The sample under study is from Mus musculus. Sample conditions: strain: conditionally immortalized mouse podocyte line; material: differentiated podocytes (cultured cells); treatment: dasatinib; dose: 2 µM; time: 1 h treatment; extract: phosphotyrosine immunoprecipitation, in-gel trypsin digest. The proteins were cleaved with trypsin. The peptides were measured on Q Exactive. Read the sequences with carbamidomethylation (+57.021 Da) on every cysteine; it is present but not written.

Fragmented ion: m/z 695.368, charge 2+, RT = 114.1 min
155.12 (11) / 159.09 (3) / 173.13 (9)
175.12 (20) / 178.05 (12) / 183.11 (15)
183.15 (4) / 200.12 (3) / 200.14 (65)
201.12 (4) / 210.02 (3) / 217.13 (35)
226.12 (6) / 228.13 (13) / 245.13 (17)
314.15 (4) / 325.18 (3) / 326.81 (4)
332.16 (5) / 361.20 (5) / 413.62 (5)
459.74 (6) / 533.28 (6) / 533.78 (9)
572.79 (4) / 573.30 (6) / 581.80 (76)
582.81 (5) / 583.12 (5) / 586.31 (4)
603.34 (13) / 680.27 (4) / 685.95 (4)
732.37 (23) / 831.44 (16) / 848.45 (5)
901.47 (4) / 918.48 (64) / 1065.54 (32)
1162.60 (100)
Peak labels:
175.12 → y1 +R
361.20 → y2 +W
603.34 → y4 +NK
732.37 → y5 +E
831.44 → y6 +V
918.48 → y7 +S
459.74 → y7++
1065.54 → y8 +F
533.28 → y8++
1162.60 → y9 +P
581.80 → y9++
228.13 → b2 +NL
325.18 → b3 +P
586.31 → y4-NH3
901.47 → y7-NH3
572.79 → y9-H2O++
573.30 → y9-NH3++
200.14 → a2
217.13 → int PF-CO
245.13 → int PF
314.15 → int PFS-H2O
332.16 → int PFS
159.09 → Imm-W
Match: NLPFSVENKWR (99%)
Mods: none
Theoretical neutral mass: 1388.7201 Da
Bonds covered: 8 of 10
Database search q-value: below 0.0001
Organism: Mus musculus
Precursor neutral mass: 1388.721 Da
Order not shown by the fragments: N1-L2, N8-K9